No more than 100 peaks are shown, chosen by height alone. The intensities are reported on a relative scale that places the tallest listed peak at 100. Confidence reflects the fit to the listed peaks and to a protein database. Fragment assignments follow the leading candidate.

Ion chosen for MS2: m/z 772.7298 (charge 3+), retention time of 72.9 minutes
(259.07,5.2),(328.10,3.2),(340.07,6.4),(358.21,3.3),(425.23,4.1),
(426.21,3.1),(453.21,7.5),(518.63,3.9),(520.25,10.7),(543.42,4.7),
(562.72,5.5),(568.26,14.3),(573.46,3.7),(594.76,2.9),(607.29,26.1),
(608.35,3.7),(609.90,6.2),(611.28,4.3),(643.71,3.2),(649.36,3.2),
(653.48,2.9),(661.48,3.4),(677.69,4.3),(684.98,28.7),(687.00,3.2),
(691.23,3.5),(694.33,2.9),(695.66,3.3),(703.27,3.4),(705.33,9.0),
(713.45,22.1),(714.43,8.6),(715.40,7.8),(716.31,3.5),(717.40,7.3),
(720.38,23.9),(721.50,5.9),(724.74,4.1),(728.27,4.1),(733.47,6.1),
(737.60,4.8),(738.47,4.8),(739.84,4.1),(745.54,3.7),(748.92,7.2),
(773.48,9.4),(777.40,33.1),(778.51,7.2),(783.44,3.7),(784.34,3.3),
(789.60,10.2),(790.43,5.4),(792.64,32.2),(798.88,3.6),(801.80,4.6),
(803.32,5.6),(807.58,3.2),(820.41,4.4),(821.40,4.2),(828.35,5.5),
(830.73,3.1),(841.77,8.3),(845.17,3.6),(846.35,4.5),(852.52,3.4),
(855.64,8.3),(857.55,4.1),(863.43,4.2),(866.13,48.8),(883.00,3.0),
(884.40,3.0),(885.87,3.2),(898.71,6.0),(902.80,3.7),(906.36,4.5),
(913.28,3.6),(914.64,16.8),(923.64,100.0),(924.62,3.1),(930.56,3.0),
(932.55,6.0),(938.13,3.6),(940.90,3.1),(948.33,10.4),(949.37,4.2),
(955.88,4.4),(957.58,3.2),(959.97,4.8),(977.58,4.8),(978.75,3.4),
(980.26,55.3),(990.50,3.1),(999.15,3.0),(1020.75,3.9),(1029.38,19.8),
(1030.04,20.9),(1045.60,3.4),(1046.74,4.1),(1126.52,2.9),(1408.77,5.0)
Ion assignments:
b2	259.07
b3-H2O	340.07
b3	358.21
b4-H2O	453.21
y4	520.25
y10²⁺	562.72
b5-H2O	568.26
y5	607.29
y5+i	608.35
y12²⁺	684.98
a6 or b12-NH3²⁺	705.33
y6	720.38
y6+i	721.50
y13²⁺	748.92
y7	777.40
y7+i	778.51
y14²⁺	792.64
b14²⁺	798.88
b7	820.41
b15²⁺	855.64
y15²⁺	866.13
y16-H2O²⁺	914.64
y16²⁺	923.64
b8	948.33
b8+i	949.37
y9	977.58
y9+i	978.75
y17²⁺	980.26
y18²⁺	1030.04
b9	1045.60
First choice: EEVIDFSKPFM(ox)SLGISIM(ox)IK [near certain, 99%]
Mods: oxidation on M11 and oxidation on M18
Formula: C105H170N22O32S2
Backbone bonds with an ion: 14 of 19
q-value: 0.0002
Measured neutral mass: 2315.168 Da

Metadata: The study's record names Mus musculus and Rattus norvegicus. The proteins underwent trypsin digestion. The data were collected using CID fragmentation. Expect fragment mass errors of up to 0.5 m/z.